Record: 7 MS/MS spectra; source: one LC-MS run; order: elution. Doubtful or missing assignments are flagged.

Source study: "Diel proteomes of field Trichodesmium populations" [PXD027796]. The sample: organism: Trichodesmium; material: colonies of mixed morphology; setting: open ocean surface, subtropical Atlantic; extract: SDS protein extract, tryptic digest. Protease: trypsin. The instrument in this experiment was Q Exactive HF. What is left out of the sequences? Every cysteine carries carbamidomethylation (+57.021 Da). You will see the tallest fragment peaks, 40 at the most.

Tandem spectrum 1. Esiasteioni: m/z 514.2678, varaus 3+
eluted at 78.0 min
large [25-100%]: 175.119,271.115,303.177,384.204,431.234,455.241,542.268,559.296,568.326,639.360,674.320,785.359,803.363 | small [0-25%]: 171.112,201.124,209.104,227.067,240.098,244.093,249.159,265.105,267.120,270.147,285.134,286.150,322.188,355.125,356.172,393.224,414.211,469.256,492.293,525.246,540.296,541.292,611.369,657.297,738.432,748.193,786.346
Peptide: no reliable match

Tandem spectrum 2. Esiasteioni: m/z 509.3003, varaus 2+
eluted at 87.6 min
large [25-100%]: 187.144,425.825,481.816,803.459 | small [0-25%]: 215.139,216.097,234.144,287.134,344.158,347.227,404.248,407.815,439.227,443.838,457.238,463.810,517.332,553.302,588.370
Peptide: TISQALGISK, probability 0.95
Calculated mass: 1016.5866 Da
Bond coverage: 6 of 9
Identified fragments:
187.144	a2
215.139	b2
216.097	int(SQ)
234.144	y2
287.134	int(SQA)
347.227	y3
404.248	y4
517.332	y5
588.370	y6
803.459	y8

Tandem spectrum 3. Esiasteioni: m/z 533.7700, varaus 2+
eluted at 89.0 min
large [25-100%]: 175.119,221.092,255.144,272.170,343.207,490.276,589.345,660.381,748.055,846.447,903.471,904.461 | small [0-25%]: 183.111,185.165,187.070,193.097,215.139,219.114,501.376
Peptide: YGGEAVFAPR, probability 0.99
Calculated mass: 1065.5243 Da
Bond coverage: 8 of 9
Identified fragments:
175.119	y1
187.070	int(GE)
193.097	a2
219.114	int(FA)
221.092	b2
255.144	y2-NH3
272.170	y2
343.207	y3
490.276	y4
589.345	y5
660.381	y6
846.447	y8
903.471	y9

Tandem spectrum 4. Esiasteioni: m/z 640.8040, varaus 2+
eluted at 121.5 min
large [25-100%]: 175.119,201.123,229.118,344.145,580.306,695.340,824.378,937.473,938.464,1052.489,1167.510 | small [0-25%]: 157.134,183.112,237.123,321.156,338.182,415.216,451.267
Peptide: IDDIEDEIYR, probability 0.99
Calculated mass: 1279.5932 Da
Bond coverage: 9 of 9
Identified fragments:
175.119	y1
201.123	a2
229.118	b2
321.156	y2-NH3
338.182	y2
344.145	b3
451.267	y3
580.306	y4
695.340	y5
824.378	y6
1052.489	y8
1167.510	y9

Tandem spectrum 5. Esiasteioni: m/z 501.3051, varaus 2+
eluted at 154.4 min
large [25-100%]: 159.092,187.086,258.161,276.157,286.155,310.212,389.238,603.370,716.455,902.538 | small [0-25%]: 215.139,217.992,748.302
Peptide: VWITLLEK, probability 0.99
Calculated mass: 1000.5957 Da
Bond coverage: 5 of 7
Identified fragments:
159.092	imm(W)
215.139	int(IT)
258.161	a2
276.157	y2
286.155	b2
389.238	y3
603.370	y5
716.455	y6
902.538	y7

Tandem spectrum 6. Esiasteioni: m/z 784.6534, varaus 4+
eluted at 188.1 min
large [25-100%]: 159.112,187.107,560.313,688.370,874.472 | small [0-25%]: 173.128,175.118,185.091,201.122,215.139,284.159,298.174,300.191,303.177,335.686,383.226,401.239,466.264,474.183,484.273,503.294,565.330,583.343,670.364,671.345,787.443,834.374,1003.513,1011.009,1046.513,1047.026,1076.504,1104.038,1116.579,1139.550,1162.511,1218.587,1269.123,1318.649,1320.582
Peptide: SVLSTTVASADLAGRFPSGSDLESVQGSLQR, probability 0.90
Calculated mass: 3134.5844 Da
Bond coverage: 11 of 30
Identified fragments:
159.112	a2
173.128	int(LS-CO)
175.118	y1
185.091	int(PS)
187.107	b2
201.122	int(LS)
300.191	b3
303.177	y2
335.686	y6-H2O²⁺
401.239	int(VLST)
503.294	y4
560.313	y5
671.345	y6-NH3
688.370	y6
787.443	y7
874.472	y8
1003.513	y9
1318.649	y12

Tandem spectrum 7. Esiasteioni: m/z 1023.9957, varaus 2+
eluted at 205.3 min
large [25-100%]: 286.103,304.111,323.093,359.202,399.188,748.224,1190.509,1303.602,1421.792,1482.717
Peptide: SESLLDVIDEMNGWVSPR, probability 0.60
Identified fragments:
286.103	b3-H2O
304.111	b3
359.202	y3
399.188	b4-H2O
1190.509	y10
1303.602	y11